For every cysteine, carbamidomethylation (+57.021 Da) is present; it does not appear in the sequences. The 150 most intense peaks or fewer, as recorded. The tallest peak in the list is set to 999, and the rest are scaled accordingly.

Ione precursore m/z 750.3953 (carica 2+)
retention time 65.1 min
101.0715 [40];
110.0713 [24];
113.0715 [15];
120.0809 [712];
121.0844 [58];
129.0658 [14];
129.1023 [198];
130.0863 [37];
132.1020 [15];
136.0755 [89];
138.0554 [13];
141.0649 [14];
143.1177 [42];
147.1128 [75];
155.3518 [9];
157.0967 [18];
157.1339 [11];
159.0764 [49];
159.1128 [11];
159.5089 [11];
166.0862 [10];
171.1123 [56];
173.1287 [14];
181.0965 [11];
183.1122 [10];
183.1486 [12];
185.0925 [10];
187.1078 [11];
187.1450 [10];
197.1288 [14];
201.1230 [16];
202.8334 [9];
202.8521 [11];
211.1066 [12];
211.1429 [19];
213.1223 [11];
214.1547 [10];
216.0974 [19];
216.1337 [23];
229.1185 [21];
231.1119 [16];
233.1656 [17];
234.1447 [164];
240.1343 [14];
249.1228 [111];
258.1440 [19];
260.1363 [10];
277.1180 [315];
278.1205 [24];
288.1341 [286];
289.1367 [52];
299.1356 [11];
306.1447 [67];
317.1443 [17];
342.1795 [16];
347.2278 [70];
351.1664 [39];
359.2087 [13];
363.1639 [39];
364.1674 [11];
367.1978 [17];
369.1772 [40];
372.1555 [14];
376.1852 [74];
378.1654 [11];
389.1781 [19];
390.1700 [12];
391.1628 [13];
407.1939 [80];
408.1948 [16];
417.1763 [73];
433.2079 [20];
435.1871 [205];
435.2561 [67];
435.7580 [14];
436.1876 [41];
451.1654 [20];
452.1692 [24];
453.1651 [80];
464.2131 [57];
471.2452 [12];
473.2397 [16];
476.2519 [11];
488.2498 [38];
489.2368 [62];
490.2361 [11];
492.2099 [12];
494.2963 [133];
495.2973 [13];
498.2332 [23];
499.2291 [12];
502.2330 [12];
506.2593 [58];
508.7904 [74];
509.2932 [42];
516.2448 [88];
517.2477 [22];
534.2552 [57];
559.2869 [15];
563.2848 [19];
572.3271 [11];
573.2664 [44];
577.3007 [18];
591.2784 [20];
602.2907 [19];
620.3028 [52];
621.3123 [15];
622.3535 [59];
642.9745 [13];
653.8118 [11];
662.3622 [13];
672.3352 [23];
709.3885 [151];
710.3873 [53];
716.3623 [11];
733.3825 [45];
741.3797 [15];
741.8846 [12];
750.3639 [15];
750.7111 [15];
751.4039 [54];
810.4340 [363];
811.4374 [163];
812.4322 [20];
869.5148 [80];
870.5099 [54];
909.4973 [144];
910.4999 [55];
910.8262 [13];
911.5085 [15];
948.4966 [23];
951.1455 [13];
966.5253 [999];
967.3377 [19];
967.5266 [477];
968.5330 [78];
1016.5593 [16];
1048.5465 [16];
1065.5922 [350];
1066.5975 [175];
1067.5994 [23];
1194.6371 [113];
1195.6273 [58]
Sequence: GTFEVGVTSQFISK (confidence 0.99)
Mods: none
Molecular formula: C68H106N16O22
Error: +6.2 ppm
Bonds covered: 12 of 13
Protein: Phosphatidylinositol 3,4,5-trisphosphate 5-phosphatase 2 (INPPL1, O15357)
Fragment assignments: 101.0715 -> imm. Q | 120.0809 -> imm. F | 121.0844 -> imm. F isotope | 129.1023 -> y1-H2O | 130.0863 -> y1-NH3 | 141.0649 -> b2-H2O | 147.1128 -> y1 | 157.0967 -> internal VG | 159.0764 -> b2 | 173.1287 -> internal VT-CO | 183.1122 -> internal VT-H2O | 201.1230 -> internal VT | 211.1066 -> internal EV-H2O | 216.0974 -> internal SQ | 216.1337 -> y2-H2O | 229.1185 -> internal EV | 231.1119 -> internal TF-H2O | 234.1447 -> y2 | 240.1343 -> internal GVT-H2O | 249.1228 -> internal TF | 258.1440 -> internal GVT | 277.1180 -> internal FE | 278.1205 -> internal FE isotope | 288.1341 -> b3-H2O | 289.1367 -> b3-H2O isotope | 299.1356 -> internal TSQ-H2O | 306.1447 -> b3 | 317.1443 -> internal TSQ | 347.2278 -> y3 | 363.1639 -> internal SQF | 364.1674 -> internal SQF isotope | 376.1852 -> internal FEV | 378.1654 -> internal TFE | 407.1939 -> a4 | 408.1948 -> a4 isotope | 417.1763 -> b4-H2O | 433.2079 -> internal FEVG | 435.1871 -> b4 | 436.1876 -> b4 isotope | 464.2131 -> internal TSQF | 476.2519 -> internal SQFI | 494.2963 -> y4 | 495.2973 -> y4 isotope | 506.2593 -> a5 | 516.2448 -> b5-H2O | 517.2477 -> b5-H2O isotope | 534.2552 -> b5 | 563.2848 -> a6 | 573.2664 -> b6-H2O | 591.2784 -> b6 | 622.3535 -> y5 | 672.3352 -> b7-H2O | 709.3885 -> y6 | 710.3873 -> y6 isotope | 741.3797 -> p-H2O^2+ | 741.8846 -> p-H2O^2+ isotope | 810.4340 -> y7 | 811.4374 -> y7 isotope | 909.4973 -> y8 | 910.4999 -> y8 isotope | 911.5085 -> y8 2nd isotope | 966.5253 -> y9 | 967.5266 -> y9 isotope | 968.5330 -> y9 2nd isotope | 1065.5922 -> y10 | 1066.5975 -> y10 isotope | 1067.5994 -> y10 2nd isotope | 1194.6371 -> y11

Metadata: Sample source (organism): Homo sapiens. The sample: strain: SUP-B15; material: cells; extract: HLA class I bound peptides (immunoprecipitation); method: Q Exactive. Fragmentation used: HCD.